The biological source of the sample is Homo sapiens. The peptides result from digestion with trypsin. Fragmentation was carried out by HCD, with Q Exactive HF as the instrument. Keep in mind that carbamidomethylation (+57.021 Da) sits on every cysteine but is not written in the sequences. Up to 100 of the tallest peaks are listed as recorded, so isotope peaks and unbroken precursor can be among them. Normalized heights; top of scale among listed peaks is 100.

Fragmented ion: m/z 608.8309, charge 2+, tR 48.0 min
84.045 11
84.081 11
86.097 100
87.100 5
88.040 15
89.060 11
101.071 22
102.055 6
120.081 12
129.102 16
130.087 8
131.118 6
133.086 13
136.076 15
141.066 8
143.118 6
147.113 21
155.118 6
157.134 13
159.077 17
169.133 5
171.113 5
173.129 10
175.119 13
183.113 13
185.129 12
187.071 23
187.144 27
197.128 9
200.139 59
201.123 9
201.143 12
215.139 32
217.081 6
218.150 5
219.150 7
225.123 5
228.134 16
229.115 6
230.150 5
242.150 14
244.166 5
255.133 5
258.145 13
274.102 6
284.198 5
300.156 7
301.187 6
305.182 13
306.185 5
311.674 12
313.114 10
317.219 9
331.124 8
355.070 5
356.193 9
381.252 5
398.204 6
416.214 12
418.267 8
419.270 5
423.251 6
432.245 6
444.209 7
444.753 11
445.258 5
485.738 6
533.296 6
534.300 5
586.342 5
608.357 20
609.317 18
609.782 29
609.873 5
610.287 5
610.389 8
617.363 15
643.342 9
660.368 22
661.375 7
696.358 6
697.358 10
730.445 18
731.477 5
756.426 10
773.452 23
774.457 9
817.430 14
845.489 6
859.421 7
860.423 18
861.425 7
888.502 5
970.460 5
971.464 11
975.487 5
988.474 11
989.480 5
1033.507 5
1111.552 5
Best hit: GESGILGK[+43.0058]DGLK 90%
Monoisotopic mass: 1215.6459 Da
Bonds covered: 8 of 11
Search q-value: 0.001
Neutral mass: 1215.647 Da
Residues whose order the peaks leave open: G1-E2, G7-K8, G10-L11
Marked peaks:
immonium E-H2O 84.045
immonium K-NH3 84.081
immonium L/I 86.097
immonium L/I iso1 87.100
immonium D 88.040
immonium E 102.055
y1-H2O+ 129.102
y1-NH3+ 130.087
y1+ 147.113
a2+ 159.077
b2+ 187.071
int(SGI) 258.145
b3+ 274.102
int(GIL) 284.198
b4-H2O+ 313.114
y3+ 317.219
b4+ 331.124
a5+ 416.214
y4+ 432.245
b5+ 444.209
y6-NH3+ 643.342
y6+ 660.368
y6+ iso1 661.375
y7-NH3+ 756.426
y7+ 773.452
y7+ iso1 774.457